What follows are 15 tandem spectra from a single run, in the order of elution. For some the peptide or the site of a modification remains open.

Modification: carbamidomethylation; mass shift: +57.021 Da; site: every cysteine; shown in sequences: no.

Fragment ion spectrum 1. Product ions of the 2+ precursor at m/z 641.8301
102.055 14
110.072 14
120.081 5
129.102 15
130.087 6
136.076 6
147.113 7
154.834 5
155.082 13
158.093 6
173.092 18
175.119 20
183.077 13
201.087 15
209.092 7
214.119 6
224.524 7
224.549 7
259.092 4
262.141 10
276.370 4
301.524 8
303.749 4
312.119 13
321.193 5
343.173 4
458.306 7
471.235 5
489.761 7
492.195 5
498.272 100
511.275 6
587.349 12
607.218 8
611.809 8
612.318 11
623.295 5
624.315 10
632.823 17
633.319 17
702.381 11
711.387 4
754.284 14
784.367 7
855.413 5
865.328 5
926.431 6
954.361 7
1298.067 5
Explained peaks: y1 +R at 175.12, y4 +LLG at 458.31, y5 +E at 587.35, y6 +D at 702.38, y8^2 +HR at 498.27, b2 +AT at 173.09, y1-17 at 158.09, y8-17^2 at 489.76, b2-18 at 155.08, prec-18^2 at 632.82, prec-17^2 at 633.32, immonium E at 102.06, immonium H at 110.07
Putative peptide: ATDHRDELLGR
Confidence: 90%
Monoisotopic mass: 1281.6426 Da
Intensity explained: 49%
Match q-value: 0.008

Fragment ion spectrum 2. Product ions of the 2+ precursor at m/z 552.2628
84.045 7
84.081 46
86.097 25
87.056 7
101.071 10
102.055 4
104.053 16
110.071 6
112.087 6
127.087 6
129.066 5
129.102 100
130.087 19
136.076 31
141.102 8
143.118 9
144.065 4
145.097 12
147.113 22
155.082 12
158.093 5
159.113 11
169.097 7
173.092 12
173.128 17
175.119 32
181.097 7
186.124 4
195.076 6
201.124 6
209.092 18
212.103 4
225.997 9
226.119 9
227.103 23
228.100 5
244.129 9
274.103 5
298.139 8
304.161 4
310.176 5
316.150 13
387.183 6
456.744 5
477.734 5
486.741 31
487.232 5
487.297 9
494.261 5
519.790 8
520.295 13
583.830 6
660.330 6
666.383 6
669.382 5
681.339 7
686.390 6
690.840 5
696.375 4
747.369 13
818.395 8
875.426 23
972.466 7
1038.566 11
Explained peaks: none made
Putative peptide: no confident match

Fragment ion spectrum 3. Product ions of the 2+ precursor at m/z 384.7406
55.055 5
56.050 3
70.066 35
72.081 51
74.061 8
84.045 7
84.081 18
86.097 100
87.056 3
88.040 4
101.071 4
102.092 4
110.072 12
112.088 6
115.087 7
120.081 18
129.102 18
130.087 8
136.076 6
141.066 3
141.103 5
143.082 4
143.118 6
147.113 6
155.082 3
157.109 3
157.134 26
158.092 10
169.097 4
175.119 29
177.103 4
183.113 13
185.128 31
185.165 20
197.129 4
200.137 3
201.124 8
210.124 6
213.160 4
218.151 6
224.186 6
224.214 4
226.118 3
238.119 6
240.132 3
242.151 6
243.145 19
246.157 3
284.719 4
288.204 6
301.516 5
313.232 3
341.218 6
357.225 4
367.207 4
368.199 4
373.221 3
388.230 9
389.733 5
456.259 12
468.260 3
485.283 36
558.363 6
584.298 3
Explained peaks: y1 +R at 175.12, y2 +A at 246.16, y4 +AA at 388.23, y5 +P at 485.28, y5^2 at 243.15, b2 +AL at 185.13, y1-18 at 157.11, y1-17 at 158.09, y5-17 at 468.26, a2 at 157.13, int AA-28 at 115.09, int PA-28 at 141.10, int AA at 143.08, int PA at 169.10, int LV-28 at 185.17, int VP at 197.13, int LV at 213.16, int PAA at 240.13, immonium P at 70.07, immonium V at 72.08, immonium L/I at 86.10, immonium R-17 at 112.09
Putative peptide: ALVPAAAR
Confidence: 65%

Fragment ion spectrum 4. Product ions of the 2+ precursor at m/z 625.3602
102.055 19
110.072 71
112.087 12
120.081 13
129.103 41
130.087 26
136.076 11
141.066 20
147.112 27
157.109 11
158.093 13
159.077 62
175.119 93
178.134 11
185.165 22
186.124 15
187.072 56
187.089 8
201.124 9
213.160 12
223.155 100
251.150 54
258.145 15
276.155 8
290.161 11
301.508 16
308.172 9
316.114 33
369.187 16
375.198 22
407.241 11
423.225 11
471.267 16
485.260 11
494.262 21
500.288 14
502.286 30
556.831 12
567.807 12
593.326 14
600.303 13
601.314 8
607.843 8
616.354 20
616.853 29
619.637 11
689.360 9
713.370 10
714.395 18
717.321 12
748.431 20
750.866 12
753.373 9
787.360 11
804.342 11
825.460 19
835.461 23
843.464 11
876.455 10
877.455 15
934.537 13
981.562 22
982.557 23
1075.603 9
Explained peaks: y1 +R at 175.12, y4 +GNR at 502.29, y9^2 at 500.29, y10^2 +I at 556.83, b2 +HI at 251.15, b3 +G at 308.17, b4 +V at 407.24, b7 +ILD at 748.43, b10 +GNR at 1075.60, y1-18 at 157.11, y1-17 at 158.09, y4-17 at 485.26, y6-17 at 713.37, y9-18 at 981.56, b3-18 at 290.16, a2 at 223.16, prec-18^2 at 616.35, prec-17^2 at 616.85, int VI-28 at 185.17, int VI at 213.16, immonium H at 110.07, immonium R-17 at 112.09, y9-18+i at 982.56
Putative peptide: HIGVILDGNRR
Confidence: 85%
Monoisotopic mass: 1248.7051 Da
Intensity explained: 46%
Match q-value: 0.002

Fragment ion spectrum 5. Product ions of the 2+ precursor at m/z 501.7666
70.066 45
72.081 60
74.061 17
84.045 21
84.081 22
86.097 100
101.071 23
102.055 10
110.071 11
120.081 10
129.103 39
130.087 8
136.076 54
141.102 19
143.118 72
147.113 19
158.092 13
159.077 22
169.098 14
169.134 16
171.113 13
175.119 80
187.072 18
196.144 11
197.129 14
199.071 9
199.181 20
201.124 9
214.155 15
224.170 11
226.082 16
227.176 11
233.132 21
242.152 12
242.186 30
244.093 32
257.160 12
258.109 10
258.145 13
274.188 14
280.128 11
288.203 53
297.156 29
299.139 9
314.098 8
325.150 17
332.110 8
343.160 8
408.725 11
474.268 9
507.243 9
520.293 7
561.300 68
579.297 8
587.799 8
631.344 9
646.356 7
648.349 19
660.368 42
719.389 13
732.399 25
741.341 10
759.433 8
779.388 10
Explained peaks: y1 +R at 175.12, y4 +AVE at 474.27, y5 +S at 561.30, y6 +V at 660.37, y7 +V at 759.43, b2 +EN at 244.09, b3 +V at 343.16, y1-17 at 158.09, b2-18 at 226.08, b3-18 at 325.15, a1 at 102.06, int VSA at 258.15, immonium V at 72.08, immonium E-18 at 84.05
Putative peptide: ENVVSAVER
Confidence: 85%
Monoisotopic mass: 1001.5142 Da
Intensity explained: 29%
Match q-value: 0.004

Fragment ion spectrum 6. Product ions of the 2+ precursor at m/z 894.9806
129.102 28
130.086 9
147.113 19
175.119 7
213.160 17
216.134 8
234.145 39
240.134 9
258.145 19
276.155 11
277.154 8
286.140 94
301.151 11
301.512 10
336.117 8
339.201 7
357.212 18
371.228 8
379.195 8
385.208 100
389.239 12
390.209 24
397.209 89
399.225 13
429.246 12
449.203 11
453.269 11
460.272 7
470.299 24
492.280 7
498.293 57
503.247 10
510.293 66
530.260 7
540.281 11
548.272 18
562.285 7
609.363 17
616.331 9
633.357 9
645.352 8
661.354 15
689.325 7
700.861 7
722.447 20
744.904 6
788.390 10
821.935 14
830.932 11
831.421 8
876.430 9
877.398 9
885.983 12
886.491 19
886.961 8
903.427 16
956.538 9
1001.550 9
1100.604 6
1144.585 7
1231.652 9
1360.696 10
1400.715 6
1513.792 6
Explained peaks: none made
Putative peptide: unknown

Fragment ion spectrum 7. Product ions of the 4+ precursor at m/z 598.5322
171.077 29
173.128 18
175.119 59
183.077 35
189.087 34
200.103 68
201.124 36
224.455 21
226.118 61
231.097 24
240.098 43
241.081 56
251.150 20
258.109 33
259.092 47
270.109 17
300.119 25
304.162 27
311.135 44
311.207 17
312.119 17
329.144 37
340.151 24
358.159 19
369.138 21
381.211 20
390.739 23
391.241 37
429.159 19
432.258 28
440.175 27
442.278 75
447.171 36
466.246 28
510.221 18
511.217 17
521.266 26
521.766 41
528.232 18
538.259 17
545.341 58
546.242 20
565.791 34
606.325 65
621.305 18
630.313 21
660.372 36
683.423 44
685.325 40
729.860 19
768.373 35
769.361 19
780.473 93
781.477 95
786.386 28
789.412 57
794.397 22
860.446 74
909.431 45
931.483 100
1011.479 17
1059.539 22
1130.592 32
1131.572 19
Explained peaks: none made
Putative peptide: no confident match

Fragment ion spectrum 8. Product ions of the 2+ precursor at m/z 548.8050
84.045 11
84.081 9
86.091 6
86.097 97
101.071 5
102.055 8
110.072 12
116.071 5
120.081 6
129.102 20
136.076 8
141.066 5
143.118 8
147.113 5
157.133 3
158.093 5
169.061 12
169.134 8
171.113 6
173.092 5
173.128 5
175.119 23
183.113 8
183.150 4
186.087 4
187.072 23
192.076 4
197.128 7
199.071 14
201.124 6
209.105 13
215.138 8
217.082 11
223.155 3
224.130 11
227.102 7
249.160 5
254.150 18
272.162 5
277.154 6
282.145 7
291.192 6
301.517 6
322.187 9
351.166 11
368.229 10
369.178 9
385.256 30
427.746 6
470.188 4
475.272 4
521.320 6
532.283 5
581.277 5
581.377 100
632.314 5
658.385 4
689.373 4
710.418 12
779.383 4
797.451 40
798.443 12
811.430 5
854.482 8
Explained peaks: none made
Putative peptide: none found

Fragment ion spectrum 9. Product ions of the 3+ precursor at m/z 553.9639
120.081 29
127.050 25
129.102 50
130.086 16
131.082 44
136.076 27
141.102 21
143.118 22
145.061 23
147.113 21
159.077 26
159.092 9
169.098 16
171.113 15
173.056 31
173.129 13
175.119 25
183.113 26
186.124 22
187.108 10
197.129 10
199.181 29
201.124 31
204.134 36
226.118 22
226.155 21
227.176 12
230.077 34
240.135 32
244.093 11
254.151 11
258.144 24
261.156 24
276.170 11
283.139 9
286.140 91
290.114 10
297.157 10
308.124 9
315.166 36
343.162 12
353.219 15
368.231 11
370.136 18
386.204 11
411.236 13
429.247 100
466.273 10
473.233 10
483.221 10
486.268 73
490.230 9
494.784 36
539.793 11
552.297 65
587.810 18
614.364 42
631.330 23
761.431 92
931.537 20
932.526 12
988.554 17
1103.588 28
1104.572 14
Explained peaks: none made
Putative peptide: no reliable match

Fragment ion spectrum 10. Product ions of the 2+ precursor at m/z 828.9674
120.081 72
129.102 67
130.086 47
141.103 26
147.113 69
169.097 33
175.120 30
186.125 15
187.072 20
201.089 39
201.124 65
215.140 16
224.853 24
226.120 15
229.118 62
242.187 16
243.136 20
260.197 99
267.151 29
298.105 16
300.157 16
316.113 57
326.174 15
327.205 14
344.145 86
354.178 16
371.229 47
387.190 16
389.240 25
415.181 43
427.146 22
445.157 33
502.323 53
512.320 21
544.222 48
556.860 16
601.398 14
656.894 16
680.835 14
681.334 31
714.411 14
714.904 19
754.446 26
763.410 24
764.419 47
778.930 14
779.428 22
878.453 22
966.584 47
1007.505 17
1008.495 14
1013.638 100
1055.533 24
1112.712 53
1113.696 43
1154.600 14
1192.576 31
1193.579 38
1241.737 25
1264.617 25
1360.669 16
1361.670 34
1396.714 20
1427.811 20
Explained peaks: y1 +K at 147.11, y2 +L at 260.20, y3 +E at 389.24, y4 +L at 502.32, y5 +V at 601.40, y9 at 1013.64, y10 +V at 1112.71, y10^2 at 556.86, y11 +E at 1241.74, y12^2 +A at 656.89, y13 +D at 1427.81, y13^2 at 714.41, y14^2 +E at 778.93, b2 +VE at 229.12, b3 +D at 344.15, b4 +A at 415.18, b5 +E at 544.22, b10 at 1055.53, b11 +V at 1154.60, b13 +LE at 1396.71, y1-18 at 129.10, y1-17 at 130.09, y2-18 at 242.19, y3-18 at 371.23, a2 at 201.12, a4 at 387.19, int GK at 186.13, int DA at 187.07, int AE at 201.09, int LE-28 at 215.14, int LE at 243.14, int EDA-18 at 298.11, int AEV at 300.16, int EDA at 316.11, int NLV at 327.21, int EDAE at 445.16, y14^2+i at 779.43
Putative peptide: VEDAEVGKNLVLELK isolated at M+1
Confidence: 90%
Monoisotopic mass: 1654.9142 Da
Intensity explained: 64%

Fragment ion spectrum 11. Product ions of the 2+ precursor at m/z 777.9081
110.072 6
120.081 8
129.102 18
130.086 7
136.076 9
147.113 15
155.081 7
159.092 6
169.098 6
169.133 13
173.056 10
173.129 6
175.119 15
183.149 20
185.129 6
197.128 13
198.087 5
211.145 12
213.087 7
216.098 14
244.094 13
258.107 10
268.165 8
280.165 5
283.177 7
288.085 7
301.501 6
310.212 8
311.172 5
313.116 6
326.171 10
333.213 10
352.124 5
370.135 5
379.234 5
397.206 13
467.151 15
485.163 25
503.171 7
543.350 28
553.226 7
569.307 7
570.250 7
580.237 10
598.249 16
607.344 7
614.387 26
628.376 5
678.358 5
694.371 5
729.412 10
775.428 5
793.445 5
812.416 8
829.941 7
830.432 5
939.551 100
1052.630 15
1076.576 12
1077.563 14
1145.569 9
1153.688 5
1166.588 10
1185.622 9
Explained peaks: none made
Putative peptide: none found

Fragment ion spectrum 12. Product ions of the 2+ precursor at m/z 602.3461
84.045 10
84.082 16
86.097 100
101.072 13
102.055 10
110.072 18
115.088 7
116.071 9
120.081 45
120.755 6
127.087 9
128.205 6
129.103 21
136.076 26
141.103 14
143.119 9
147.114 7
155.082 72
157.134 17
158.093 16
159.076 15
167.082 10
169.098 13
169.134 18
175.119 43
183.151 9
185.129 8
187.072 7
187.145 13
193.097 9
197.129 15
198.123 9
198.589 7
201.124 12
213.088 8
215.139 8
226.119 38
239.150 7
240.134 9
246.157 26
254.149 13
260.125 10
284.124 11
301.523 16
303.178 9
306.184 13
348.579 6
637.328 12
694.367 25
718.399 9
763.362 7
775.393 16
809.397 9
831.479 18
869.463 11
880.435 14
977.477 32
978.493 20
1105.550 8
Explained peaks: y1 +K at 147.11, y6 at 718.40, y7 +L at 831.48, b2 +TG at 159.08, b3 +T at 260.13, y1-18 at 129.10, immonium E-18 at 84.05, immonium K-17 at 84.08, immonium L/I at 86.10, immonium E at 102.06
Putative peptide: TGTLLDLELTK
Confidence: 75%

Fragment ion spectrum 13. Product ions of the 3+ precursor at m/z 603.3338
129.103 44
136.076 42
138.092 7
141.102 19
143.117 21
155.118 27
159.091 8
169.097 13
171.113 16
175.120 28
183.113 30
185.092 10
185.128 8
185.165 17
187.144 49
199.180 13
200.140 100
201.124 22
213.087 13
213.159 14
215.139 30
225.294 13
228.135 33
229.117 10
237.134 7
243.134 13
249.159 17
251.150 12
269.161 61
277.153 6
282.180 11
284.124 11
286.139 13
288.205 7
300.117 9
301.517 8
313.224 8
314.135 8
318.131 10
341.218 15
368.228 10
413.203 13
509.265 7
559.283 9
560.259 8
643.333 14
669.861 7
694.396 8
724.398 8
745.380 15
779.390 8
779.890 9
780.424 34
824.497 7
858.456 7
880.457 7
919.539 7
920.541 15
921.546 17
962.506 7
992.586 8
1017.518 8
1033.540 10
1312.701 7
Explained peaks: none made
Putative peptide: no peptide assigned

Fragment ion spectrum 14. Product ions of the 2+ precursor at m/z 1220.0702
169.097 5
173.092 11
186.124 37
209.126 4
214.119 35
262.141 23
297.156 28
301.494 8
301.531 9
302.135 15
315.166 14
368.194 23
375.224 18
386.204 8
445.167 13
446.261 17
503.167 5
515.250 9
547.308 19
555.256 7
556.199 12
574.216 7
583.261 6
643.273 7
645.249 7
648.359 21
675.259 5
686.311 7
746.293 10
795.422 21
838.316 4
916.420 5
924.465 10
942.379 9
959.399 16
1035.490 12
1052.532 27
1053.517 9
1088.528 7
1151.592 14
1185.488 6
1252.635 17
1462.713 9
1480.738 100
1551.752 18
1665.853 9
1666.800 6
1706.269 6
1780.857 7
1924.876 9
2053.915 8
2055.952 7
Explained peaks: y2 +DK at 262.14, y16 at 1780.86, y18 +GS at 1924.88, y19 +E at 2053.92, b2 +NV at 214.12, b3 +T at 315.17, b4 +A at 386.20, b5 +E at 515.25, b3-18 at 297.16, b4-18 at 368.19, a2 at 186.12, int TAE at 302.14
Putative peptide: NVTAEGSENAPMTVQEFTTAVDK
Confidence: 90%
Monoisotopic mass: 2438.1271 Da
Intensity explained: 30%
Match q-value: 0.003

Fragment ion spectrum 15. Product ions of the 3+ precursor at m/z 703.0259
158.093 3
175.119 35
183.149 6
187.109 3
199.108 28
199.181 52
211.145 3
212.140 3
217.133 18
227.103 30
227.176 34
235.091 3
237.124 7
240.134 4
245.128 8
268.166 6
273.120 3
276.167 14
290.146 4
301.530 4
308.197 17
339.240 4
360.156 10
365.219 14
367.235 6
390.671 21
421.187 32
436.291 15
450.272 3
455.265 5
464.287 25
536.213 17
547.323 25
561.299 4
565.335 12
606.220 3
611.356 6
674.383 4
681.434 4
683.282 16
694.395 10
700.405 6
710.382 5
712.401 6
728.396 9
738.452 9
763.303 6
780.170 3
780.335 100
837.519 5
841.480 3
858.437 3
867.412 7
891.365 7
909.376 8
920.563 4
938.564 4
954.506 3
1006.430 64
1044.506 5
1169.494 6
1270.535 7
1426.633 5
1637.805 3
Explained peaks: none made
Putative peptide: no peptide assigned

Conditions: Sample: Streptomyces peucetius subsp. caesius. Biomass lysed in SDS buffer, chloroform-methanol precipitation, RapiGest, DTT/iodoacetamide, trypsin digestion, StageTip C18 desalting; nanoLC (HSS T3 C18) on Q Exactive HF, positive DDA, MaxQuant LFQ. Enzymatic digestion was performed using trypsin. The peptide ions were fragmented by HCD; the mass spectrometer was Q Exactive HF.